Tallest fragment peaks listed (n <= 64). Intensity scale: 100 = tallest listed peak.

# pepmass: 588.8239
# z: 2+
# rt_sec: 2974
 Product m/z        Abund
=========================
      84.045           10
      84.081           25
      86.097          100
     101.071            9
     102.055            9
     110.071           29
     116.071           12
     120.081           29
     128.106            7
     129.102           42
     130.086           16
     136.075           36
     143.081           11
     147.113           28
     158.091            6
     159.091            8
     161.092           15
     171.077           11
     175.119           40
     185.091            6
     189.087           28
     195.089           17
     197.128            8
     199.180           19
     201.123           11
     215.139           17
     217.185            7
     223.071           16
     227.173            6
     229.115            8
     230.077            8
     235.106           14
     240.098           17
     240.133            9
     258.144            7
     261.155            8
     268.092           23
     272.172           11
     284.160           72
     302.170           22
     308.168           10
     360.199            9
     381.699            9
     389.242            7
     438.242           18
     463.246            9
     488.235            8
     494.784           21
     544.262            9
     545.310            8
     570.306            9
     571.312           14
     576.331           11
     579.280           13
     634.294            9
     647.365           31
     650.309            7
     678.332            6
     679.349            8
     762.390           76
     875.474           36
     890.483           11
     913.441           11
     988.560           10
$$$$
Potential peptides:
1) STLIDALC(cam)RK: very strong
Modified residues: carbamidomethylation on C8; Formula: C49H89N15O16S; Calculated mass: 1175.6332 Da; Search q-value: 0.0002; Protein match: Tripeptidyl-peptidase 2 (Tpp2, Q64514); Protein positions: 1131-1140; Observed mass: 1175.633 Da; Residues whose order the peaks leave open: C8-R9
Assigned peaks: K-NH3 immonium = 84.08, L/I immonium = 86.10, y1-H2O = 129.10, y1-NH3 = 130.09, y1 = 147.11, a2 = 161.09, b2-H2O = 171.08, b2 = 189.09, int TL-H2O = 197.13, int LI-CO = 199.18, int TL = 215.14, int LI = 227.17, b3-H2O = 284.16, b3 = 302.17, y6++ = 381.70, y7++ = 438.24, y3 = 463.25, y8++ = 494.78, y9++ = 545.31, y4 = 576.33, y5 = 647.37, y6 = 762.39, y7 = 875.47, y8 = 988.56

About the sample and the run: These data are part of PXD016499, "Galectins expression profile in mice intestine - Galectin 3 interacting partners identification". In terms of species, the sample is from Mus musculus. Experimental condition: strain: C57BL/6; material: jejunum enterocytes. The proteins underwent trypsin digestion. For these spectra the fragmentation method was HCD.